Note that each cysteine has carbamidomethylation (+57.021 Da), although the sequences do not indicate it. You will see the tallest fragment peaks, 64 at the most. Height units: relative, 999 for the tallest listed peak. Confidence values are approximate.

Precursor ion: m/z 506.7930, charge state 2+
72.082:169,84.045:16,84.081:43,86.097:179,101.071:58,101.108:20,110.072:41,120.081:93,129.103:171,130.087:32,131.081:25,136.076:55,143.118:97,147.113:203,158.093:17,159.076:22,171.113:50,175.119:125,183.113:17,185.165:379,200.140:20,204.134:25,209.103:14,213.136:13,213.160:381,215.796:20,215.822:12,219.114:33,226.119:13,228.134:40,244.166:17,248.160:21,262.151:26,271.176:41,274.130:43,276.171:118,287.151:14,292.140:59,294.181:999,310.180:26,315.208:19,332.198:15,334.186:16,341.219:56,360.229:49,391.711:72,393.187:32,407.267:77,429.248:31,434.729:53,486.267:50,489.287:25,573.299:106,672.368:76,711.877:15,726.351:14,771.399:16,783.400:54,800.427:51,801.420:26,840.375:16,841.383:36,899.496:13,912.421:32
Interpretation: IVQVSGPQGK 99%
Formula: C44H77N13O14
Calculated monoisotopic mass: 1011.5713 Da
Bonds covered: 8 of 9
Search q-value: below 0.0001
Species: Ectocarpus siliculosus
Measured neutral mass: 1011.571 Da
Order not fixed by the main ion series: P7-Q8
Peak labels:
213.160: b2
185.165: a2
147.113: y1
86.097: Imm-L/I
129.103: y1-H2O
72.082: Imm-V
573.299: y6
672.368: y7
391.711: y8-H2O++
101.071: Imm-Q
341.219: b3
783.400: y8-NH3
800.427: y8
486.267: y5
84.081: Imm-K-NH3
228.134: int VQ
130.087: y1-NH3
429.248: y4
204.134: y2
200.140: int VQ-CO
101.108: Imm-K
84.045: Imm-Q-NH3
287.151: y6++
226.119: int PQ
899.496: y9

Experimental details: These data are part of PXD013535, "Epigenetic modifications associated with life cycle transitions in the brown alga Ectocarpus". The analysed material came from Ectocarpus siliculosus. Conditions of this sample: strain: Ec32; material: histones from isolated nuclei; extract: acid-extracted histones, SDS-PAGE gel band, protease digest. Proteins were subjected to digestion with trypsin. Fragmentation by HCD; spectra measured on Q Exactive HF-X.